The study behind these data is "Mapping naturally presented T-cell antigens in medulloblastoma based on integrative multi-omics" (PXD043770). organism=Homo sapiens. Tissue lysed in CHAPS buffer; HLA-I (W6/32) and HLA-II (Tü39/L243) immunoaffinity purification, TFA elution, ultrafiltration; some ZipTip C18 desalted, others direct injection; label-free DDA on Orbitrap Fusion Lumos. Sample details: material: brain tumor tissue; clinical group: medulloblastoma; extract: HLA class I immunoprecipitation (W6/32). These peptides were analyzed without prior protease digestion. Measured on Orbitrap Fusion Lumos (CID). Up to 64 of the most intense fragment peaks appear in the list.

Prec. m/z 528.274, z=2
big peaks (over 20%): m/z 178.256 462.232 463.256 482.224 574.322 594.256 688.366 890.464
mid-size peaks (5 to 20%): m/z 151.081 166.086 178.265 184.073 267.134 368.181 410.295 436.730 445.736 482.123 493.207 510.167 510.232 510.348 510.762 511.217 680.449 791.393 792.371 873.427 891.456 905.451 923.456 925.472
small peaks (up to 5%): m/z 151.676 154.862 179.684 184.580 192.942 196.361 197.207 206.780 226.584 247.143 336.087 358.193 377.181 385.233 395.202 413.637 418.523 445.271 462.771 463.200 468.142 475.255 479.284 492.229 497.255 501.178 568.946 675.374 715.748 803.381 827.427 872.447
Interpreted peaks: 166.086 y1, 267.134 y2, 368.181 y3, 482.224 y4, 247.143 b2, 475.255 b4, 574.322 b5, 688.366 b6, 890.464 b8, 791.393 y7-H2O, 792.371 y7-NH3, 872.447 b8-H2O, 873.427 b8-NH3
Interpretation: FVVEVNTTF
Chance of being right: 99%
Next best: -
Modified residues: none | Calculated mass: 1054.5335 Da | Cleavages seen: 6 of 8 | Source protein: Pre-mRNA-processing factor 40 homolog A (PRPF40A, O75400) | Protein positions: 688-696 | Measured neutral mass: 1054.533 Da | Residues whose order the peaks leave open: F1-V2, V3-E4